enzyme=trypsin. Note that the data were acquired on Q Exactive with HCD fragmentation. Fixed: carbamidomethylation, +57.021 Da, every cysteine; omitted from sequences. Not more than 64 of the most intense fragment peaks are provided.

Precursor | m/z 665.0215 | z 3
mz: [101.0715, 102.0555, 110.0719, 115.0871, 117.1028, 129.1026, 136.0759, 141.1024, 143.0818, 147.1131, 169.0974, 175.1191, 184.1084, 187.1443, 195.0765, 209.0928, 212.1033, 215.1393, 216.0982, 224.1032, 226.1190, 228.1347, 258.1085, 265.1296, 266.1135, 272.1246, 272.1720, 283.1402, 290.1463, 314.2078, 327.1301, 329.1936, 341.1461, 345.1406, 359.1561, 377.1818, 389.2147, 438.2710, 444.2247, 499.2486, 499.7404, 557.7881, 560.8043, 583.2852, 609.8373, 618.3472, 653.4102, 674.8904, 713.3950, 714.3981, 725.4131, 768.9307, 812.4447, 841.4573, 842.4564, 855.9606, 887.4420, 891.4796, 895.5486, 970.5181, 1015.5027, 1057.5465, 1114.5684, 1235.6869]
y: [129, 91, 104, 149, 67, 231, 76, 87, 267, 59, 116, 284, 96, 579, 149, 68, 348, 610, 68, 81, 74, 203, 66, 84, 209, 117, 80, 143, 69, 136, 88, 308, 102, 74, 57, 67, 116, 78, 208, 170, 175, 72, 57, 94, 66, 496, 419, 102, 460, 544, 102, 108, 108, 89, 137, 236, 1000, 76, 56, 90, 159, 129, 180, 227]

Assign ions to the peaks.
618.3472 = y11++ | 653.4102 = y6 | 212.1033 = b2 | 329.1936 = y3 | 175.1191 = y1 | 855.9606 = y16++ | 1235.6869 = y11 | 266.1135 = b3-NH3 | 195.0765 = b2-NH3 | 283.1402 = b3 | 768.9307 = y14++ | 812.4447 = y15++ | 341.1461 = internal PNE | 674.8904 = y12++ | 725.4131 = y13++ | 184.1084 = a2 | 583.2852 = internal PNENK | 102.0555 = imm E | 265.1296 = b3-H2O | 891.4796 = y17++ | 609.8373 = y11-NH3++ | 895.5486 = y8

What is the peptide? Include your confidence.
NPASSSTLPNENKPVKPGR (prob. 99%)

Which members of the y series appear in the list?
y1, y3, y6, y8, y11, y12, y13, y14, y15, y16 and y17.

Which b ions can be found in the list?
b2 and b3.